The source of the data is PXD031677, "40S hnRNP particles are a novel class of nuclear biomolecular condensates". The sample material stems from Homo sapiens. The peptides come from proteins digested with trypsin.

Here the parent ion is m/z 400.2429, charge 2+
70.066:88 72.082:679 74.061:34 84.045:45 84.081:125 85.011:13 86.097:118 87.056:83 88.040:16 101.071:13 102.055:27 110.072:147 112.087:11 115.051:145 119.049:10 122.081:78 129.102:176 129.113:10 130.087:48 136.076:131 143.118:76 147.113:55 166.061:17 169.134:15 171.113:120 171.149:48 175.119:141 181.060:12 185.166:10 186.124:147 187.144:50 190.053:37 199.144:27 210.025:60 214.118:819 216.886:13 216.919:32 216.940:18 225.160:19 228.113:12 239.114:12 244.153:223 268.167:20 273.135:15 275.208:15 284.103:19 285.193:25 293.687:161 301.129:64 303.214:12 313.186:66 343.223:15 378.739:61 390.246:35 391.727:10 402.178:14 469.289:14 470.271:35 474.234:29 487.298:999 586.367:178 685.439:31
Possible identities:
* [+43.0058]-AVVPSKR	85%
* none of these	15%
Elemental formula: C34H62N12O10
Precursor mass error: +0.1 ppm
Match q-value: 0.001
Observed mass: 798.471 Da
Order not shown by the fragments: none
Matched peaks: 70.066 [immonium P] | 72.082 [immonium V] | 84.081 [immonium K-NH3] | 87.056 [a1] | 112.087 [immonium R-NH3] | 115.051 [b1] | 129.113 [immonium R] | 171.149 [int. VV-CO] | 175.119 [y1] | 186.124 [a2] | 199.144 [int. VV] | 214.118 [b2] | 244.153 [y4^2+] | 285.193 [a3] | 293.687 [y5^2+] | 303.214 [y2] | 313.186 [b3] | 343.223 [y6^2+] | 390.246 [y3] | 391.727 [parent-NH3^2+] | 469.289 [y4-H2O] | 470.271 [y4-NH3] | 487.298 [y4] | 586.367 [y5] | 685.439 [y6]